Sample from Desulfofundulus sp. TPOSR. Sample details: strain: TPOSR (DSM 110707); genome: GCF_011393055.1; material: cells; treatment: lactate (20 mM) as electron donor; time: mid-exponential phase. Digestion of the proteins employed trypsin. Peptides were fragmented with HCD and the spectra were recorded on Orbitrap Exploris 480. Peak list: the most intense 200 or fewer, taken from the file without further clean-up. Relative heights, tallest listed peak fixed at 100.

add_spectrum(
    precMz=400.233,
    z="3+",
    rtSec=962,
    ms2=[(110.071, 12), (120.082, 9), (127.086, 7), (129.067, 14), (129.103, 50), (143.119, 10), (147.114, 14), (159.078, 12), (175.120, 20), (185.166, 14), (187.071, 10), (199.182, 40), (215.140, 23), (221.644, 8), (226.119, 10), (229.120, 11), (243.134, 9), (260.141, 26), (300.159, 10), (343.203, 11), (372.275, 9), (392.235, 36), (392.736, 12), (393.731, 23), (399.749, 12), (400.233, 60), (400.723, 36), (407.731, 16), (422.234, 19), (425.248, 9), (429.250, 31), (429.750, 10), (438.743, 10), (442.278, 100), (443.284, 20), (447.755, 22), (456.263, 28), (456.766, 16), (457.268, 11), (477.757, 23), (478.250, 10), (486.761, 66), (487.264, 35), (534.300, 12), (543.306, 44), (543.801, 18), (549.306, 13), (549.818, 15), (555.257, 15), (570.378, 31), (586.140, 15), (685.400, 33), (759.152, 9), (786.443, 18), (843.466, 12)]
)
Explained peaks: y1 +R = 175.120 | y4 +PLG = 442.278 | y4^2 = 221.644 | y5 +K = 570.378 | y6 +D = 685.400 | y6^2 = 343.203 | y7 +T = 786.443 | y7^2 = 393.731 | y8^2 +A = 429.250 | y9^2 +D = 486.761 | y10^2 +L = 543.306 | y4-NH3 = 425.248 | y9-H2O^2 = 477.757 | y9-NH3^2 = 478.250 | y10-H2O^2 = 534.300 | a2 = 199.182 | p^3 = 400.233 | int. DA-CO = 159.078 | int. DA = 187.071 | int. LD = 229.120 | int. LDA = 300.159 | y8^2+i = 429.750 | y4+i = 443.284 | y9^2+i = 487.264
Best candidate: ILDATDKPLGR
Estimated probability: 99%
Modifications: none | Bonds covered: 8 of 10 | Observed mass: 1197.677 Da | Cleavage: one end was not made by the enzyme